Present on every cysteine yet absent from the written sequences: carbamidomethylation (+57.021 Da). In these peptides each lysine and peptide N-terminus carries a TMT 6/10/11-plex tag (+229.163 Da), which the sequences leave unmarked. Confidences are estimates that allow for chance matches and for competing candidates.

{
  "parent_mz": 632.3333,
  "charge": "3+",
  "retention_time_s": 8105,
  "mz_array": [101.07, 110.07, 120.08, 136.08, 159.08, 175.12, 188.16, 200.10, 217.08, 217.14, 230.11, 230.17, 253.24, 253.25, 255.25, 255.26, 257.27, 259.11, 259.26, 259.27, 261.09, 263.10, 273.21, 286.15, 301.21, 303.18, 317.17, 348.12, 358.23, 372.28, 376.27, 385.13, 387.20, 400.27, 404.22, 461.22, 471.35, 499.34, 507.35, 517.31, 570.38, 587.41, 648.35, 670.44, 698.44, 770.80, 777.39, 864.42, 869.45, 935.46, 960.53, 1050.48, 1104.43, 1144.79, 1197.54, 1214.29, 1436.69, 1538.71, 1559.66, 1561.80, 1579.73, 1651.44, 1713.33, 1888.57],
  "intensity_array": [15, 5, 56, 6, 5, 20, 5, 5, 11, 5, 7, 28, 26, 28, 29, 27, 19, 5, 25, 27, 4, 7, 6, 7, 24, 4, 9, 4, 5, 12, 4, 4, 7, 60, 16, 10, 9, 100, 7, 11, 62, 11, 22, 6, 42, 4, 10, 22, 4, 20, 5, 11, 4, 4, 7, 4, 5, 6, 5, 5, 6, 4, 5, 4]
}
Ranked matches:
#1 AVVAQFDASEMITQR: 0.99
PTMs: only the fixed ones; Molecular formula: C79[13C]4H136N21[15N]O26S; Theoretical neutral mass: 1893.9821 Da; Error: -2.1 ppm; Explained intensity: 66%; Backbone bonds with an ion: 14 of 14; Taxon: Mytilus galloprovincialis; Measured neutral mass: 1893.978 Da
Explained peaks:
101.07: Q immonium
120.08: F immonium
159.08: int. AS
175.12: y1
200.10: int. AQ
217.08: int. SE
230.11: int. TQ
230.17: cleaved tag
261.09: int. EM
263.10: int. FD
273.21: a1
286.15: y2-17
301.21: b1
303.18: y2
348.12: int. SEM
372.28: a2
387.20: y3-17
400.27: b2
404.22: y3
471.35: a3
499.34: b3
517.31: y4
570.38: b4
648.35: y5
670.44: a5
698.44: b5
777.39: y6
864.42: y7
935.46: y8
960.53: b7
1050.48: y9
1197.54: y10

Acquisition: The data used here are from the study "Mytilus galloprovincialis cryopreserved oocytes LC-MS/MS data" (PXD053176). The sample material stems from Mytilus galloprovincialis. Conditions of this sample: material: oocytes; multiplexed conditions: seawater control, DMSO 1.5 M, ethylene glycol 1.5 M, each cryoprotectant with flash freezing or monitored slow freezing; fraction: 5. The proteins had been digested by trypsin. For these measurements the instrument was LTQ Orbitrap Elite.